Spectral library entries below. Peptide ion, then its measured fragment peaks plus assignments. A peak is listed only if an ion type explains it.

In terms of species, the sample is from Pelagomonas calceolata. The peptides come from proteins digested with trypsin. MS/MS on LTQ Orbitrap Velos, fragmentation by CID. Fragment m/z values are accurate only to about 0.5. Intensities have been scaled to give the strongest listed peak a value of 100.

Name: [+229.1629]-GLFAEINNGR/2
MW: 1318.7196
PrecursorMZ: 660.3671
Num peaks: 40
232.2 4 y2
259.2 6 a1
287.2 24 b1 or y5++
372.2 20 a2
400.3 30 b2
401.4 6 b2 isotope
443.2 8 y4-NH3
444.2 3 y4-NH3 isotope
460.3 9 y4
519.3 12 a3
547.4 38 b3
548.3 11 b3 isotope
573.3 70 y5
574.4 23 y5 isotope
590.3 7 a4
618.4 38 b4
619.4 12 b4 isotope
684.3 4 y6-H2O
702.4 14 y6
703.4 4 y6 isotope
719.5 17 a5
747.5 100 b5
748.5 39 b5 isotope
773.4 28 y7
774.4 10 y7 isotope
832.6 4 a6
842.6 3 b6-H2O
860.6 28 b6
861.5 13 b6 isotope
920.5 37 y8
921.6 15 y8 isotope
957.6 5 b7-NH3
974.6 15 b7
975.6 6 b7 isotope
1033.6 12 y9
1034.5 4 y9 isotope
1088.7 7 b8
1089.7 4 b8 isotope
1145.6 15 b9
1146.6 9 b9 isotope
Reliability: 99%

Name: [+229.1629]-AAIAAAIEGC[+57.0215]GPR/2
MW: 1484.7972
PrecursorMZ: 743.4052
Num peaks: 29
301.1 49 b1
344.3 27 a2
372.2 79 b2
457.4 38 a3
485.3 65 b3
489.3 36 y4
546.2 92 y5
547.2 25 y5 isotope
556.3 57 b4
627.4 50 b5
675.4 36 y6
676.4 19 y6 isotope
680.5 17 b6-H2O
698.5 98 b6
699.5 32 b6 isotope
788.4 36 y7
811.5 36 b7
859.5 43 y8
930.6 49 y9
931.5 29 y9 isotope
940.6 46 b8
941.6 21 b8 isotope
997.5 24 b9
1001.5 100 y10
1002.6 45 y10 isotope
1114.6 44 y11
1115.6 22 y11 isotope
1185.7 36 y12
1186.7 19 y12 isotope
Reliability: 99%

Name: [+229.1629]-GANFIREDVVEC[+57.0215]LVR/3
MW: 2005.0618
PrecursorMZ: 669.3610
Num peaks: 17
358.2 6 b2
444.7 13 b6++
472.4 11 b3
547.2 19 y4
548.3 6 y4 isotope
567.0 100 b8++
616.3 19 b9++
676.3 11 y5
730.7 32 b11++
732.5 12 b5
775.3 19 y6
776.3 7 y6 isotope
810.7 29 b12++
867.2 11 b13++
874.5 30 y7
875.5 13 y7 isotope
989.5 7 y8
Reliability: 99%